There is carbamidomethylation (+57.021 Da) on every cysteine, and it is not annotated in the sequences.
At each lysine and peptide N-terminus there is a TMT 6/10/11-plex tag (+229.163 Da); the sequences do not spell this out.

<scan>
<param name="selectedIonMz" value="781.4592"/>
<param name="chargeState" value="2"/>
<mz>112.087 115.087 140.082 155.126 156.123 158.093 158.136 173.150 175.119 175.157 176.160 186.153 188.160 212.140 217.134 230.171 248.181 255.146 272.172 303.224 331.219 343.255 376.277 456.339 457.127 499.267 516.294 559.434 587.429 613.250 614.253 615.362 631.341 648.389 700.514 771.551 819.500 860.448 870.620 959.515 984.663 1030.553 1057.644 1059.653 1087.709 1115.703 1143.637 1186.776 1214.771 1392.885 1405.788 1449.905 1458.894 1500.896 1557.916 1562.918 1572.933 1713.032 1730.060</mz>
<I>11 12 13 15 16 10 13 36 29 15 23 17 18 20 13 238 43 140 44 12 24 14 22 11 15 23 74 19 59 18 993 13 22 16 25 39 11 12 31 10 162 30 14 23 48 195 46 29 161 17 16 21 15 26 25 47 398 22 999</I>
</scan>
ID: TWNLGLSNAK 65%
Observed mass: 1560.904 Da
Identified fragments:
* 230.171 = tag ion
* 303.224 = a1
* 331.219 = b1
* 376.277 = y1
* 631.341 = b3
* 648.389 = y4

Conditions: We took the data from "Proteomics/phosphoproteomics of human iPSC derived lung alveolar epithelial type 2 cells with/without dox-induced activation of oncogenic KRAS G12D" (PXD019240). Material from Homo sapiens was analysed. Experimental condition: strain: iPSC line with NKX2-1 GFP and SFTPC tdTomato reporters; material: iPSC-derived alveolar epithelial type 2 cells; genotype: doxycycline-inducible KRAS G12D in AAVS1; extract: whole proteome; tmt mix: doxycycline vs vehicle. The protein sample was treated with trypsin for digestion. Spectra were acquired on Q Exactive HF-X. The software merged each recognised isotope cluster into one peak at charge 1.